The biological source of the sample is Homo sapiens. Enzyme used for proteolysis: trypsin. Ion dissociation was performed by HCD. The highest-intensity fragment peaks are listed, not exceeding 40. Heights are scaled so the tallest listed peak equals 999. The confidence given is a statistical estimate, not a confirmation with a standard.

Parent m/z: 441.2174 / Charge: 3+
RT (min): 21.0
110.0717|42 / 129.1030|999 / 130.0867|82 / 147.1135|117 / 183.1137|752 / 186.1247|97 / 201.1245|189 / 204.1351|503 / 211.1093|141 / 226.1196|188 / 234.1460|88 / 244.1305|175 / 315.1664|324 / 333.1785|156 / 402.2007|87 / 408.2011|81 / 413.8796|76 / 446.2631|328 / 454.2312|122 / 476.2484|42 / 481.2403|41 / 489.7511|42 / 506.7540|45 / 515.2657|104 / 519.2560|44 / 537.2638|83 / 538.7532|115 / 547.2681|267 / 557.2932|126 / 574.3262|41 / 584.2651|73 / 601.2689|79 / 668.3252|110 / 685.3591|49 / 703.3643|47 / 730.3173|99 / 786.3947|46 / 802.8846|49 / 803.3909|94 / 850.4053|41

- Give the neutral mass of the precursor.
  1320.630 Da. Working: subtract the proton mass 1.00728 from the m/z, then multiply by 3.

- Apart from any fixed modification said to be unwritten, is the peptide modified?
  Yes, record oxidation on M5.

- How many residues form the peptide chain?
  11 residues in total.

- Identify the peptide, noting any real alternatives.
  EVDKM(ox)EQLEGK (confident)

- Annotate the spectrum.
  y1-18 = 129.1030, y2 = 204.1351, y4 = 446.2631, y3-18 = 315.1664, y9^2 = 547.2681, a2 = 201.1245, internal DK = 244.1305, y3 = 333.1785, b2-18 = 211.1093, y5-17 = 557.2932, b4-18 = 454.2312, y1 = 147.1135, y9-17^2 = 538.7532, y9-64^2 = 515.2657, b6-18 = 730.3173, y2-18 = 186.1247, y1-17 = 130.0867, b5-18 = 601.2689, y6-18 = 685.3591, y6 = 703.3643, y8^2 = 489.7511, y5 = 574.3262, y8-17^2 = 481.2403, y7 = 850.4053

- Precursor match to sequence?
  Using the theoretical m/z of 441.2150, one obtains an error of +5.5 ppm.

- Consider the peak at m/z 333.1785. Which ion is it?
  The peak at m/z 333.1785 is the ion y3, which here means the last 3 residues (EGK), charge 1+.

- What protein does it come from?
  Pleckstrin homology domain-containing family G member 5 (PLEKHG5, O94827), residues 266 to 276.